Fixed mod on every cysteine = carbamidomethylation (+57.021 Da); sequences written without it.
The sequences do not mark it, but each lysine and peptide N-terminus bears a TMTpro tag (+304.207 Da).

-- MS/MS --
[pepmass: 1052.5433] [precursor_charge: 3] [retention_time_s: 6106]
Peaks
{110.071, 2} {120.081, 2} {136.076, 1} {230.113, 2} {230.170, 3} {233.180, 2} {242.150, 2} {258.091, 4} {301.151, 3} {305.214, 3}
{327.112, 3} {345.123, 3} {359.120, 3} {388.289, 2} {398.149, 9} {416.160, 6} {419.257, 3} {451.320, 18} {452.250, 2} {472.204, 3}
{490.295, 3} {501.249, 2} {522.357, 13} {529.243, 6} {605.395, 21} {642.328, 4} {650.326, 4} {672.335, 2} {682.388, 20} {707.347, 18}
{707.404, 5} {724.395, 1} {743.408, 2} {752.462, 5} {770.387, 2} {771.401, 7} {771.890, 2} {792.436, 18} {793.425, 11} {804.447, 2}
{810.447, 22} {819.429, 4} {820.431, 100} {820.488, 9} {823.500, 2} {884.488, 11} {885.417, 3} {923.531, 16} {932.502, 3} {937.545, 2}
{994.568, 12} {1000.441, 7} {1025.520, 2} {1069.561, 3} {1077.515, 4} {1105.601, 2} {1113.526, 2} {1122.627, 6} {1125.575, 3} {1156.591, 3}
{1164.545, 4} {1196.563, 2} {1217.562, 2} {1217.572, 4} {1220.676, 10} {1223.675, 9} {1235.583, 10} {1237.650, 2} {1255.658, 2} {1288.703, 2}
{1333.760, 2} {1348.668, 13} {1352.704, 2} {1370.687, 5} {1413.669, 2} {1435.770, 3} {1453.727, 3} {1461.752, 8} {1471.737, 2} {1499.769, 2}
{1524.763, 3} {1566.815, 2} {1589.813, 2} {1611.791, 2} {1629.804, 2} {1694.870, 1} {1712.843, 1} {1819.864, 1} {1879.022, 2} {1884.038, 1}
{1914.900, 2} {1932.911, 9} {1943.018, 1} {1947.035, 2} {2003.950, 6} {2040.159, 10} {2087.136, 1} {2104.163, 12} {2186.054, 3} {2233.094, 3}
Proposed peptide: NACGIPCSALLQDDITQAIQCAK
Conf.: 99%
Formula: C120[13C]14H225N33[15N]4O43S3
Theoretical neutral mass: 3154.6070 Da
Precursor mass error: +0.3 ppm
Matched intensity: 62%
Bonds covered: 20 of 22
Precursor neutral mass: 3154.608 Da
Residues whose order the peaks leave open: P6-C7
Labelled peaks: 820.431 b(5), 810.447 y(4), 682.388 y(3), 792.436 y(4)-18, 707.347 b(4), 451.320 y(1), 923.531 y(5), 1348.668 b(10), 522.357 y(2), 994.568 y(6), 793.425 y(4)-17, 1235.583 b(9), 1223.675 y(8), 1461.752 b(11), 416.160 int(PCSA), 529.243 int(PCSAL), 1122.627 y(7), 1077.515 b(7), 650.326 b(3), 642.328 int(PCSALL), 1164.545 b(8), 258.091 int(PC), 1217.572 b(9)-18, 305.214 tag ion, 472.204 int(LQDD), 490.295 b(2), 2233.094 b(18), 301.151 int(TQA), 359.120 int(QDD), 327.112 int(PCS-18), 419.257 b(1), 345.123 int(PCS), 1105.601 y(7)-17, 230.113 int(TQ), 1566.815 y(11), 242.150 int(LQ), 1589.813 b(12), 1694.870 y(12), 1819.864 b(14)

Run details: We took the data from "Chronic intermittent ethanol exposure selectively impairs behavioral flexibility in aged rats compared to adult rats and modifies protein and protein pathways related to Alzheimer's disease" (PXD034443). The material is from Rattus norvegicus. Proteolysis: trypsin. Acquisition instrument: Q Exactive HF.